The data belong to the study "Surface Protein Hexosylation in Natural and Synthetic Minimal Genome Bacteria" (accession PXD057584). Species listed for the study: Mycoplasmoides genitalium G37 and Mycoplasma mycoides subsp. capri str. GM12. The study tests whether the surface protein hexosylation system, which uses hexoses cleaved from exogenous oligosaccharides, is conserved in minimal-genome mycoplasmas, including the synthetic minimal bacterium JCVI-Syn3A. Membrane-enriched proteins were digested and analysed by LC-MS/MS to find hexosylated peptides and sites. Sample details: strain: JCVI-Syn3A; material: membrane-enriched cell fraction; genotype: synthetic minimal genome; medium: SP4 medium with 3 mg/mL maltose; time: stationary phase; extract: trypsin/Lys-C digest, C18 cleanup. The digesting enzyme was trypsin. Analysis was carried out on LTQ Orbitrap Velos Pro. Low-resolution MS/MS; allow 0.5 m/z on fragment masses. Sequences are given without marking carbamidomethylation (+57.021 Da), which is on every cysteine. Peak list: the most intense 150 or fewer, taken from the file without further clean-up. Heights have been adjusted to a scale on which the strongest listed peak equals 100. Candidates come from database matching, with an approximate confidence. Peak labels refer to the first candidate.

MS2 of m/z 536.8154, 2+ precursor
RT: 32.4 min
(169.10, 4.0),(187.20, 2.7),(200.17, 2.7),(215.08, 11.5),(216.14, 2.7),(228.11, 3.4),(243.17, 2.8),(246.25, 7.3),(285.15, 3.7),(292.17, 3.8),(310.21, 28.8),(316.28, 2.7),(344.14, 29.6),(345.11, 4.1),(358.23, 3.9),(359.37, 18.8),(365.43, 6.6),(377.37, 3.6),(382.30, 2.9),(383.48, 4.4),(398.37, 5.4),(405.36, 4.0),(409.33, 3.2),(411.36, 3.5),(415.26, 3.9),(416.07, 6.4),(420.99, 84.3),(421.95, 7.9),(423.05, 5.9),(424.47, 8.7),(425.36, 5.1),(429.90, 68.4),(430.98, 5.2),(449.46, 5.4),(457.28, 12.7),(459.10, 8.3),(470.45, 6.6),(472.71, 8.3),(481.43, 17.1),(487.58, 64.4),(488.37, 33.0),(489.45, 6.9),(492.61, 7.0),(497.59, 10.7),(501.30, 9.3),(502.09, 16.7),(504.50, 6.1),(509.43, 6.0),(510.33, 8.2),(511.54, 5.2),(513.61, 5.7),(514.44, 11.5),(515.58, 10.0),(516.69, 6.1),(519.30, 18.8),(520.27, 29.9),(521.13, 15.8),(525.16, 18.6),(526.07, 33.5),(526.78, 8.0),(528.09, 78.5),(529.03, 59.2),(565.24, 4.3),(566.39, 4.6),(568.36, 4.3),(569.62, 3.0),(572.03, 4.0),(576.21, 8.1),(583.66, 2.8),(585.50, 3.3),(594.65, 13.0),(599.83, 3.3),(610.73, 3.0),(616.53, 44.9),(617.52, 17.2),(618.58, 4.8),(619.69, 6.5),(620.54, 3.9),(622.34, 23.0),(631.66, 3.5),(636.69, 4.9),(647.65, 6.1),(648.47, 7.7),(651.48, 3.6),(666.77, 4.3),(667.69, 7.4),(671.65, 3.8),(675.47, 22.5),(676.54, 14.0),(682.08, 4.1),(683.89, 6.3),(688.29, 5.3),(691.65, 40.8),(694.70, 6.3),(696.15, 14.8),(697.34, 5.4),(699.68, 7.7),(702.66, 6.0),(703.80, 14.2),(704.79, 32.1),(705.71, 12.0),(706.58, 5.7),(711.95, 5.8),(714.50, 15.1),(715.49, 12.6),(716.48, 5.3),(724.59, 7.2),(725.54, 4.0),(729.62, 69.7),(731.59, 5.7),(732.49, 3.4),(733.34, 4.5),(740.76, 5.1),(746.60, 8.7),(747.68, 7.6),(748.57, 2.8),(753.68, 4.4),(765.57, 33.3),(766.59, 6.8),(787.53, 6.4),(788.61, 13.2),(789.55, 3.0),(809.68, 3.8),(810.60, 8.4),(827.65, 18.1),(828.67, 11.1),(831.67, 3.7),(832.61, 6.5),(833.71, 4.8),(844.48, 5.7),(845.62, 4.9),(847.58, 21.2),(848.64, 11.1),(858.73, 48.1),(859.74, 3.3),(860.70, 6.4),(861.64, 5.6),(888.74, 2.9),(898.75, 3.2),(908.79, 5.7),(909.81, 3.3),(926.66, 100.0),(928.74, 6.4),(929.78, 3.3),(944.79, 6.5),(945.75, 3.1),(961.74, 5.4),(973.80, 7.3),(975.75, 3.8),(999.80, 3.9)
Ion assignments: 246.25 [y2+ +VK]; 359.37 [y3+ +L]; 616.53 [y5+ +KE]; 729.62 [y6+ +I]; 858.73 [y7+ +E]; 429.90 [y7++]; 487.58 [y8++ +D]; 215.08 [b2+ +VD]; 344.14 [b3+ +E]; 457.28 [b4+ +I]; 585.50 [b5+ +K]; 714.50 [b6+ +E]; 827.65 [b7+ +L]; 926.66 [b8+ +V]; 470.45 [y4-H2O+]; 810.60 [b7-NH3+]; 187.20 [a2+]; 316.28 [a3+]; 528.09 [prec-H2O++]; 617.52 [y5+ isotope]; 828.67 [b7+ isotope]; 859.74 [y7+ isotope]
ID: VDEIKELVK
Certainty: 0.99
Other candidates: none
PTMs: none | Calculated mass: 1071.6176 Da | Precursor error: -1.2 ppm | Share of listed intensity explained: 35% | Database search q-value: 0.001 | Protein match: Chaperone protein DnaK (dnaK, Q6MT06) | Observed mass: 1071.616 Da